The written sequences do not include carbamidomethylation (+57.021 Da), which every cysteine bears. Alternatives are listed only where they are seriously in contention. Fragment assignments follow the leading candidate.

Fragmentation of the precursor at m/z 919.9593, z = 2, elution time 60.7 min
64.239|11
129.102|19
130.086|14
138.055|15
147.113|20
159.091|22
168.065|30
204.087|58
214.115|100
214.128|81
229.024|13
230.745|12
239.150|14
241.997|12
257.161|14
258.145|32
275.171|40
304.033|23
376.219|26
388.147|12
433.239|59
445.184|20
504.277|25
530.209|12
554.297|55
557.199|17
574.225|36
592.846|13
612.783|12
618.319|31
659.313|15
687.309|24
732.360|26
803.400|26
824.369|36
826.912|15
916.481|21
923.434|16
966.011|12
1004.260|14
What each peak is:
* 433.239 = y4
* 275.171 = y2
* 574.225 = b5
* 824.369 = b7
* 258.145 = y2-NH3
* 618.319 = y6
* 732.360 = y7
* 803.400 = y8
* 376.219 = y3
* 504.277 = y5
* 687.309 = b6
* 159.091 = immonium W
* 916.481 = y9
* 445.184 = b4
* 147.113 = y1
* 129.102 = y1-H2O
* 557.199 = b5-NH3
* 923.434 = b8
* 659.313 = b12-H2O++
* 826.912 = y16++
* 130.086 = y1-NH3
* 257.161 = y2-H2O
* 388.147 = int SGNE
Hits:
  WSGNELHVLANNAGTQK	0.99
Elemental formula: C79H123N25O26
Theoretical neutral mass: 1837.9071 Da
Precursor error: -1.7 ppm
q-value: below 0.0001
Protein's organism: Cryptococcus neoformans
Observed mass: 1837.904 Da

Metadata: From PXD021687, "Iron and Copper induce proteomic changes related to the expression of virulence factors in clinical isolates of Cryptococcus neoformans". The biological material was derived from Cryptococcus neoformans VNI. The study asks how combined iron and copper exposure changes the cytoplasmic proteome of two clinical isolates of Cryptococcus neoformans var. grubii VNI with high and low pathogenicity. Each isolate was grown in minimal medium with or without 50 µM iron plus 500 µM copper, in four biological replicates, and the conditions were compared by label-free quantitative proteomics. Conditions of this sample: strain: clinical isolate 2807 (VNI); material: cytoplasmic protein extract of yeast cells; medium: minimal medium. Peptides were generated by digestion with trypsin. Analysis was carried out on Q Exactive HF.